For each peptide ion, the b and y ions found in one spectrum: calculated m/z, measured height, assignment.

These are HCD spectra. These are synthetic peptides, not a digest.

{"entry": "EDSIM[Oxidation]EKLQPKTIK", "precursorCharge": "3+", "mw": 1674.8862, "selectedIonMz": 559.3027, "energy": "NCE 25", "mz_array": [147.113,245.077,293.700,332.109,478.319,542.840,545.758,586.392,616.358,672.900,716.416,765.398,773.929], "intensity_array": [16,20,16,8,16,32,4,68,100,24,80,8,20], "assignment": ["y1","b2","y5^2","b3","y8^2","y9^2","b9^2","y5","y10^2","y11^2","y12^2","b13^2","y13^2"]}

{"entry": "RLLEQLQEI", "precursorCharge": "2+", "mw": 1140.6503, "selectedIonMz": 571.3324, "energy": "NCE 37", "mz_array": [132.102,256.663,261.145,270.192,320.692,383.277,505.785,512.319,640.378,753.462,881.520,1010.563], "intensity_array": [25,2,2,4,4,18,2,51,100,45,38,14], "assignment": ["y1","b4^2","y2","b2","b5^2","b3","b8^2","b4","b5","b6","b7","b8"]}

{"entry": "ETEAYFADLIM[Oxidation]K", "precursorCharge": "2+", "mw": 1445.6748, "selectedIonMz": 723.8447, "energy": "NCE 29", "mz_array": [147.113,231.098,294.148,360.140,407.232,427.228,431.177,508.760,520.316,594.241,635.343,706.380,853.449,1016.512,1087.549,1216.592], "intensity_array": [7,17,34,18,18,3,13,3,18,6,24,57,100,60,29,17], "assignment": ["y1","b2","y2","b3","y3","y7^2","b4","y8^2","y4","b5","y5","y6","y7","y8","y9","y10"]}

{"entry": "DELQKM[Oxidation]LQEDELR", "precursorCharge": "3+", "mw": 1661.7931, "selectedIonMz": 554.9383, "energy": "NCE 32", "mz_array": [175.119,245.077,288.203,358.161,381.179,395.190,417.246,437.721,486.219,532.273,589.298,614.314,653.327,661.315,709.869,761.350,789.374,874.434,902.458,1002.492,1049.493,1177.588], "intensity_array": [16,100,29,13,8,2,25,1,8,35,49,7,23,81,40,15,36,6,21,2,15,6], "assignment": ["y1","b2","y2","b3","b6^2","y6^2","y3","b7^2","b4","y4","y9^2","b5","y10^2","y5","y11^2","b6","y6","b7","y7","b8","y8","y9"]}

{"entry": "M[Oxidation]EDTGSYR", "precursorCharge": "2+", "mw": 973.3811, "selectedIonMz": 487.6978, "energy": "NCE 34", "mz_array": [175.119,277.085,338.182,392.112,425.214,482.236,583.283,698.310,827.353], "intensity_array": [55,11,14,10,18,65,87,100,30], "assignment": ["y1","b2","y2","b3","y3","y4","y5","y6","y7"]}

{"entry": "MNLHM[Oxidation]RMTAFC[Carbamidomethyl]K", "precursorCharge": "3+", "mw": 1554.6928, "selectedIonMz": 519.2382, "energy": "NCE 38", "mz_array": [147.113,246.091,307.143,359.175,400.189,454.212,465.709,496.234,516.233,525.249,530.740,551.751,599.270,626.297,655.812,712.833], "intensity_array": [64,78,100,7,6,28,5,8,13,21,16,9,26,12,10,9], "assignment": ["y1","b2","y2","b3","b6^2","y3","b7^2","b4","b8^2","y4","y8^2","b9^2","y9^2","y5","y10^2","y11^2"]}

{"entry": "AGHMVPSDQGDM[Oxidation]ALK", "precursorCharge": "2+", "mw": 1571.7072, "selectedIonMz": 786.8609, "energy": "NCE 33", "mz_array": [147.113,260.197,266.125,331.234,397.165,496.234,539.248,593.296,621.748,650.318,657.266,722.832,751.342,778.376,795.345,893.403,923.404,980.425,1077.488,1095.452,1176.557,1307.597,1313.525], "intensity_array": [5,3,79,2,84,85,1,2,2,3,2,8,1,10,3,3,2,3,100,2,18,8,2], "assignment": ["y1","y2","b3","y3","b4","b5","y10^2","y5","b12^2","y6","b13^2","y13^2","y14^2","y7","b8","y8","b9","b10","y10","b11","y11","y12","b13"]}

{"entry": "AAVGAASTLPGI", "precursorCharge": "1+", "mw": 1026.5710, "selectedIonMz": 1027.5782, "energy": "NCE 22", "mz_array": [286.176,299.171,370.208,399.260,441.246,528.278,587.340,629.325,658.377,742.409,786.436,839.462], "intensity_array": [12,2,3,6,9,9,5,20,3,100,3,3], "assignment": ["y3","b4","b5","y4","b6","b7","y6","b8","y7","b9","y9","b10"]}

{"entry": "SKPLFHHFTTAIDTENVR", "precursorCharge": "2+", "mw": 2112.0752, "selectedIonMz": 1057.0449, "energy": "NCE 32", "mz_array": [175.119,216.134,274.187,313.187,388.230,517.273,573.340,618.321,702.349,710.398,733.348,770.879,844.413,846.432,847.457,900.955,917.469,949.481,994.526,1013.529,1018.516,1095.573,1119.564,1266.632,1267.658,1380.742,1403.691,1495.769,1540.750,1687.819,1800.903], "intensity_array": [12,7,3,2,14,3,3,72,17,29,14,22,12,10,21,2,12,100,9,5,17,3,48,78,38,3,83,9,38,9,3], "assignment": ["y1","b2","y2","b3","y3","y4","b5","y5","y12^2","b6","y6","y13^2","y14^2","y7","b7","y15^2","y8","y16^2","b8","y17^2","y9","b9","y10","y11","b11","b12","y12","b13","y13","y14","y15"]}

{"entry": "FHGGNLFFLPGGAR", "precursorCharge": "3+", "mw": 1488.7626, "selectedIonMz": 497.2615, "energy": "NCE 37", "mz_array": [175.119,229.130,285.135,303.178,342.156,360.199,387.190,399.178,457.252,513.220,570.336,626.305,717.404,773.373,920.441], "intensity_array": [13,24,12,4,2,24,2,1,100,9,11,34,18,24,8], "assignment": ["y1","y5^2","b2","y3","b3","y4","b7^2","b4","y5","b5","y6","b6","y7","b7","b8"]}